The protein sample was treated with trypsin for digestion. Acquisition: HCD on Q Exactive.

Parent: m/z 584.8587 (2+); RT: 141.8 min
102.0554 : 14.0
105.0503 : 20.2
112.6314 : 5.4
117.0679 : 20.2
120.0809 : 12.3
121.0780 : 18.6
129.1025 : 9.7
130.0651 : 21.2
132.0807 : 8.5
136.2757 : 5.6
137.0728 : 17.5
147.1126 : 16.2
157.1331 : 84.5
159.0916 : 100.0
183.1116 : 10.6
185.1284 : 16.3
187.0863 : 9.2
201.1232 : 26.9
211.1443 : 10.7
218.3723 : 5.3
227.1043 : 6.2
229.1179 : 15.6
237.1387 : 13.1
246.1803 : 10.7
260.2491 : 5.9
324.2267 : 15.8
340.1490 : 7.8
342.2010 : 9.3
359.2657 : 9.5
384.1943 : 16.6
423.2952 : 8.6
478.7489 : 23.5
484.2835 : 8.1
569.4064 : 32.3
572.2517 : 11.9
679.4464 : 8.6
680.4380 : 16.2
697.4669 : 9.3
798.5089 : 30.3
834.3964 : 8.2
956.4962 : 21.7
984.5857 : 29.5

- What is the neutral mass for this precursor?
  The expression (m/z − 1.00728) × 2 evaluates to 1167.703 Da.

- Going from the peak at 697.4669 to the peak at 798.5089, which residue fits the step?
  A gap of 101.0420 fits threonine (T), residue mass 101.0477.

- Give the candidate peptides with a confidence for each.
  AIWTQPILVK (prob. 99%)

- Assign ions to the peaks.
  y1-H2O 129.10; y1 147.11; a2 157.13; imm W 159.09; b2 185.13; int. PI 211.14; y2 246.18; int. PIL 324.23; y3 359.27; int. PILV 423.30; y8-NH3 2+ 484.28; y5 569.41; y6-NH3 680.44; y6 697.47; y7 798.51; y8 984.59